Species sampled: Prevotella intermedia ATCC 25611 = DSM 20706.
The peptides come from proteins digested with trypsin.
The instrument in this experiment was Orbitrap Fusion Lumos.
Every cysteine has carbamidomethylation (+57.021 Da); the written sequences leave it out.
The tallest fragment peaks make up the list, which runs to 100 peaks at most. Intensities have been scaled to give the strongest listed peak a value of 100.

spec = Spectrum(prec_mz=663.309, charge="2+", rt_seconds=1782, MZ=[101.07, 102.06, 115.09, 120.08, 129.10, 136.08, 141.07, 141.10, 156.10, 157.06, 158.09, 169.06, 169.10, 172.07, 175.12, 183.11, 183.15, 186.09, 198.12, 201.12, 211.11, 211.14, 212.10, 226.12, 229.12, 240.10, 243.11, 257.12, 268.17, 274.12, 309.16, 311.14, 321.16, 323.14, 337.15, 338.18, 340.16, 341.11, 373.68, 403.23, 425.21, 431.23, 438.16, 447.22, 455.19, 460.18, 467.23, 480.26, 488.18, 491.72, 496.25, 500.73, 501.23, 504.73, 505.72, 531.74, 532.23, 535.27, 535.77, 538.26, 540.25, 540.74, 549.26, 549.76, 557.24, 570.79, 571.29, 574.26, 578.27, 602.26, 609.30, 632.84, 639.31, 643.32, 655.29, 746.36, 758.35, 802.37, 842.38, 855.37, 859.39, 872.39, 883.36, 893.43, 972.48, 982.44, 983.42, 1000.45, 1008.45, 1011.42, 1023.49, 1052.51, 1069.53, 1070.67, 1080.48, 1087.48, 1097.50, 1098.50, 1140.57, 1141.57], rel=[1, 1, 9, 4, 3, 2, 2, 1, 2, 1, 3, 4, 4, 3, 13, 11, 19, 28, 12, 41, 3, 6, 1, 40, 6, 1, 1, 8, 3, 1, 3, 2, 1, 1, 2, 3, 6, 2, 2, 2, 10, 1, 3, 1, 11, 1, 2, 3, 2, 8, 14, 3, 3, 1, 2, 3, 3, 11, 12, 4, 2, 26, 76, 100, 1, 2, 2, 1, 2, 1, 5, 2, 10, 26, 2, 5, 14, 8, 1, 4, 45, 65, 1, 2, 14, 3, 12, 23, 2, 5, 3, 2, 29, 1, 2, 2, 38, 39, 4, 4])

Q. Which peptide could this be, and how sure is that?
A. EVPQNDFASYR (confidence 0.99)

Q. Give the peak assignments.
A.
y9(2+) M+1	549.76
y9(2+)	549.26
y7	872.39
a2	201.12
internal PQ	226.12
y9 M+1	1098.50
y9	1097.50
y9-17(2+)	540.74
y5	643.32
y8	1000.45
y4	496.25
y6	758.35
y1	175.12
internal PQ-28	198.12
y8-17	983.42
internal PQND	455.19
y3	425.21
y8-18(2+)	491.72
internal PQN	340.16
b2	229.12
y7-17	855.37
F immonium	120.08
b2-18	211.11
y2	338.18
y1-17	158.09
y8-18	982.44
y8(2+) M+1	501.23
y8(2+)	500.73
y9-18(2+)	540.25
Y immonium	136.08
y9-17	1080.48
y2-17	321.16
internal QN	243.11
Q immonium	101.07
a1	102.06
internal PQNDF	602.26
Looks chimeric with: ANAPIGYTAYER/2 at m/z 663.33, with b2 186.09, b3 257.12, y3 467.23, y4 538.26, y5 639.31, y6 802.37, y7 859.39, y8 972.48, y9 1069.53, y10 1140.57